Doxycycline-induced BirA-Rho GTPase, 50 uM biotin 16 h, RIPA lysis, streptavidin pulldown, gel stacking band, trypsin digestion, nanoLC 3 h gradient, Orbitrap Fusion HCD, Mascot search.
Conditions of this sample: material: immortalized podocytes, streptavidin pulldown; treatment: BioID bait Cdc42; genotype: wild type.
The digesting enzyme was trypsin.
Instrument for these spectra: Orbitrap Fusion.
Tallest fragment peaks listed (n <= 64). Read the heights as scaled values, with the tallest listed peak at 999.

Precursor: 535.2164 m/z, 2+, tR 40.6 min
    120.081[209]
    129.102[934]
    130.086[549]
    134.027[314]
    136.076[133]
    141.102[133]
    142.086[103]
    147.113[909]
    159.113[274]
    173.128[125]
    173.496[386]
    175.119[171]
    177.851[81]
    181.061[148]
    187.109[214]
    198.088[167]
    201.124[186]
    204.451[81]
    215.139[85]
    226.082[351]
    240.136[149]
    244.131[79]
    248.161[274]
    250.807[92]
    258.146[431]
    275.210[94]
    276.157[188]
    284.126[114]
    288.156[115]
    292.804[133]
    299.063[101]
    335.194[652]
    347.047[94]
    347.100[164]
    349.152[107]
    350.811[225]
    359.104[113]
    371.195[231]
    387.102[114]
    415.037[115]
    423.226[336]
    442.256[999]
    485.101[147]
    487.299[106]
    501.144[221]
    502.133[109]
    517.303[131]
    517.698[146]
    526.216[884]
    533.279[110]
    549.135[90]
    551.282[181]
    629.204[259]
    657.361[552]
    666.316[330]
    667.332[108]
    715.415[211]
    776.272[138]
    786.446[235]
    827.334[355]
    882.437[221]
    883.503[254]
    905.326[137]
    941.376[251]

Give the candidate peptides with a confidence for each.
QNC[Carboxymethyl]DQFEK [confident]

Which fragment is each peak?
| m/z | ion |
|---|---|
| 120.081 | immonium F |
| 129.102 | y1-18 |
| 130.086 | y1-17 |
| 147.113 | y1 |
| 226.082 | b2-17 |
| 258.146 | y2-18 |
| 276.157 | y2 |
| 387.102 | b3-17 |
| 423.226 | y3 |
| 501.144 | b4-18 |
| 502.133 | b4-17 |
| 526.216 | parent-18^2 |
| 533.279 | y4-18 |
| 551.282 | y4 |
| 629.204 | b5-18 |
| 666.316 | y5 |
| 776.272 | b6-18 |
| 827.334 | y6 |
| 905.326 | b7-18 |
| 941.376 | y7 |

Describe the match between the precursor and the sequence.
The calculated m/z equals 535.2164; accordingly, the error equals 0.0 ppm.

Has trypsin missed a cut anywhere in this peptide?
No missed sites.

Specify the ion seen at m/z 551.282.
m/z 551.282, ion y4, the last 4 residues (QFEK), charge 1+.

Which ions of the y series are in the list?
y1, y2, y3, y4, y5, y6 and y7.